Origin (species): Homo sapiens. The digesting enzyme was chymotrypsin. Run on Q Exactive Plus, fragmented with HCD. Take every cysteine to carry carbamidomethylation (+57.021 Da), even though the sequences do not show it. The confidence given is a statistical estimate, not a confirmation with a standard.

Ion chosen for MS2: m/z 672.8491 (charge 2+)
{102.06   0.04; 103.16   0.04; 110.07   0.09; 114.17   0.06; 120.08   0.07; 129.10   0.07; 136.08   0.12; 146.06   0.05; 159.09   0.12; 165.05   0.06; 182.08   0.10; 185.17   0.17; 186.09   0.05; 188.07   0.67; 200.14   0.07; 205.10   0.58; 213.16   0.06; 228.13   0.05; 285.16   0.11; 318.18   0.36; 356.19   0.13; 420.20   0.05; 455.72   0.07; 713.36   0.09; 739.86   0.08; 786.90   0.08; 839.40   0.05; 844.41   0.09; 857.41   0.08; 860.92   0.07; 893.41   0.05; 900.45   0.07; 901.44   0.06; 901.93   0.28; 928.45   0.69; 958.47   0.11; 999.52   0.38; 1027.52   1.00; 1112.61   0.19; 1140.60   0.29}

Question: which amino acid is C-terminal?
Tryptophan, W.

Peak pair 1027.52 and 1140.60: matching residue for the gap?
The gap amounts to 113.08; the matching residue is leucine or isoleucine (L/I) at residue mass 113.08.

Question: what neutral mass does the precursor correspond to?
The neutral mass is 1343.684 Da, from (m/z − 1.00728) × 2.

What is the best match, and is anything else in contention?
NLVRDDGSAVIW
ID confidence: 99%
Close rivals: -

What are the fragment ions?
[(205.10, "y1"), (318.18, "y2"), (228.13, "b2"), (713.36, "b6"), (857.41, "b8"), (928.45, "b9"), (1027.52, "b10"), (1140.60, "b11"), (839.40, "b8-H2O"), (420.20, "b8-H2O^2"), (455.72, "b9-H2O^2"), (200.14, "a2"), (900.45, "a9"), (999.52, "a10"), (1112.61, "a11"), (185.17, "internal LV-CO"), (213.16, "internal LV"), (159.09, "immonium W")]

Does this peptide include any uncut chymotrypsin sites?
Yes, 1: after L2.

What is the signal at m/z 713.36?
m/z 713.36 represents b6, namely the first 6 residues (NLVRDD), charge 1+.